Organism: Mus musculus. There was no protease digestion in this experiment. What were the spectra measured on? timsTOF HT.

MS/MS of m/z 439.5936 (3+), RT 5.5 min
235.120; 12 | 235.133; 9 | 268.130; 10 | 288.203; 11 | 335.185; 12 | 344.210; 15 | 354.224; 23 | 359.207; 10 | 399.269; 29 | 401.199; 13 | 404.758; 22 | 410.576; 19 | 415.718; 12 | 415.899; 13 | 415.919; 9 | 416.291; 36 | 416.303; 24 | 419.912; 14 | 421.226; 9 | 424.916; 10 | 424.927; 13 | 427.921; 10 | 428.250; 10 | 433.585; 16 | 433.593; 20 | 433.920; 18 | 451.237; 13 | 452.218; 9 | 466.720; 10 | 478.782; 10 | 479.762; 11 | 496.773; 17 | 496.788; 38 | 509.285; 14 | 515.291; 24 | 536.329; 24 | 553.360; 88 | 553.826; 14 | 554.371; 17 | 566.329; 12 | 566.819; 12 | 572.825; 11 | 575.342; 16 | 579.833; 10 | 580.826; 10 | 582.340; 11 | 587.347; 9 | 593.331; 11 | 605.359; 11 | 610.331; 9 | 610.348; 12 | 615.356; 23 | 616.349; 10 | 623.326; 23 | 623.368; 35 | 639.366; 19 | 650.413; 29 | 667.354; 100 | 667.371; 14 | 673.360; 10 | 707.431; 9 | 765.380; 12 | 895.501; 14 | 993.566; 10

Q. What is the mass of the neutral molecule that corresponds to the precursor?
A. 1315.759 Da, the result of (m/z minus 1.00728) times 3.

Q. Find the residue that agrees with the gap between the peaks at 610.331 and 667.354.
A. A gap of 57.023 fits glycine (G), residue mass 57.021.

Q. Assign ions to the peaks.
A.
288.20: y2
416.30: y3
553.36: y4
650.41: y5
707.43: y6
354.22: y6(2+)
895.50: y8
496.79: y9(2+)
623.37: y11(2+)
509.29: b5
610.33: b6
667.35: b7
451.24: b9(2+)
515.29: b10(2+)
399.27: y3-17
536.33: y4-17
566.33: y10-17(2+)
582.34: a6
433.59: parent-18(3+)
433.92: parent-17(3+)
235.12: internal-PH

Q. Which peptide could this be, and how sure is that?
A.
1. APRPSTGPHKLR (confidence 99%)

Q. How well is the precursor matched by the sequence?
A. A theoretical m/z of 439.5897 puts the error at +8.8 ppm.